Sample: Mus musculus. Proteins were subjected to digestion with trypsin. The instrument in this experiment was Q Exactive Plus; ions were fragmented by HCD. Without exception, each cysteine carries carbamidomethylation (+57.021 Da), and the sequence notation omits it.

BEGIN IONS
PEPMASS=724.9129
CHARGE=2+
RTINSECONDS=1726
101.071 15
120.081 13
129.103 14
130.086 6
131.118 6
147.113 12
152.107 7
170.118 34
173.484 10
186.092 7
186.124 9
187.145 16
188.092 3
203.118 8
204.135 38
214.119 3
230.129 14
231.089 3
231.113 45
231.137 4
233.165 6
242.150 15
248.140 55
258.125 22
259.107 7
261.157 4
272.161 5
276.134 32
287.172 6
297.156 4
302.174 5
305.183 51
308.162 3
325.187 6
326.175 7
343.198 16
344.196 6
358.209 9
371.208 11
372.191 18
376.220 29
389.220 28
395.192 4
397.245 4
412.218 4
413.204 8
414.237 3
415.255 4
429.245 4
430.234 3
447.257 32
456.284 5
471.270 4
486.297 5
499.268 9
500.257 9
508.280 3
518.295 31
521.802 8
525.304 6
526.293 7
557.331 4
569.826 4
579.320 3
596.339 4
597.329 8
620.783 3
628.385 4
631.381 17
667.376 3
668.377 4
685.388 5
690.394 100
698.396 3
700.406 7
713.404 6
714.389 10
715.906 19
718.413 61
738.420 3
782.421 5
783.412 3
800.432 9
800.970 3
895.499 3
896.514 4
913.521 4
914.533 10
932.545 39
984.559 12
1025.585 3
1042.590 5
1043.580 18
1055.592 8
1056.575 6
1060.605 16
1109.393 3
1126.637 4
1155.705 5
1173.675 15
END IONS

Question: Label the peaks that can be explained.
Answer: 147.113 y1 +K, 204.135 y2 +G, 305.183 y3 +T, 376.220 y4 +A, 447.257 y5 +A, 518.295 y6 +A, 631.381 y7 +L, 718.413 y8 +S, 932.545 y9 +K[+86.0368], 1060.605 y10 +Q, 276.134 b2 +QF, 389.220 b3 +L, 129.103 y1-H2O, 130.086 y1-NH3, 186.124 y2-H2O, 287.172 y3-H2O, 358.209 y4-H2O, 429.245 y5-H2O, 430.234 y5-NH3, 700.406 y8-H2O, 914.533 y9-H2O, 1042.590 y10-H2O, 1043.580 y10-NH3, 521.802 y10-H2O 2+, 258.125 b2-H2O, 259.107 b2-NH3, 371.208 b3-H2O, 372.191 b3-NH3, 499.268 b4-H2O, 713.404 b5-H2O, 714.389 b5-NH3, 800.432 b6-H2O, 913.521 b7-H2O, 984.559 b8-H2O, 1055.592 b9-H2O, 1056.575 b9-NH3, 1126.637 b10-H2O, 101.071 a1, 248.140 a2, 715.906 precursor-H2O 2+, 214.119 AAA internal, 242.150 LQ internal, 272.161 SLA internal, 302.174 K[+86.0368]S internal, 343.198 QK[+86.0368] internal, 397.245 K[+86.0368]SL-H2O internal, 415.255 K[+86.0368]SL internal, 456.284 LQK[+86.0368] internal, 486.297 K[+86.0368]SLA internal, 120.081 F immonium

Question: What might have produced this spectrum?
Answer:
1. QFLQK[+86.0368]SLAAATGK	probable

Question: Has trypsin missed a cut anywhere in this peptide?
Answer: None were missed.